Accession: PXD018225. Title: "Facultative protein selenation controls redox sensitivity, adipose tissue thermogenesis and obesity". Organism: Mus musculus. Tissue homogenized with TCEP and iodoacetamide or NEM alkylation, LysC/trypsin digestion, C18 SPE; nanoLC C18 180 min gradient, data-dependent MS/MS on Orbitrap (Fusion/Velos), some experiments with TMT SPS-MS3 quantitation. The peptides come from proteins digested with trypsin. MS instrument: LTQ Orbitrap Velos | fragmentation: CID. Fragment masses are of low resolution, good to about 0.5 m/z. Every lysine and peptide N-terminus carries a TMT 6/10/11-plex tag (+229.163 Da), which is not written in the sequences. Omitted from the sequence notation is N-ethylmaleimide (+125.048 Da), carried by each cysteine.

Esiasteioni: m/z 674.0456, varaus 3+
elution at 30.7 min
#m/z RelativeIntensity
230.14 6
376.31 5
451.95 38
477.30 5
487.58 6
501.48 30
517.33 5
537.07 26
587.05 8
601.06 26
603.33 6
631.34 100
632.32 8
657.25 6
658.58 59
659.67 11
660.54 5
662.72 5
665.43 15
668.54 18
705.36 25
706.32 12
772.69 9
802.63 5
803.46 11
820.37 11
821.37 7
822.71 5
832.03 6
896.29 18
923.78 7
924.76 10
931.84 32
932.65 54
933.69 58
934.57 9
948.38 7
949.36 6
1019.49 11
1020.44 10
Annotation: y1 at 376.31; b3(2+) at 451.95; y2 at 477.30; b4(2+) or y6-H2O(2+) at 501.48; b5(2+) at 537.07; b6(2+) at 601.06; b7(2+) at 658.58; y3 at 705.36; y3+i at 706.32; b8(2+) at 772.69; y4 at 820.37; y4+i at 821.37; y5 at 948.38; y6 at 1019.49
Possible identities: {"WKEVAQDCTK": 0.99}
Formula: C82[13C]12H149N18[15N]3O25S
Error: +4.0 ppm
Matched intensity: 39%
Backbone bonds with an ion: 7 of 9
Residues the ladder does not order: W1-E3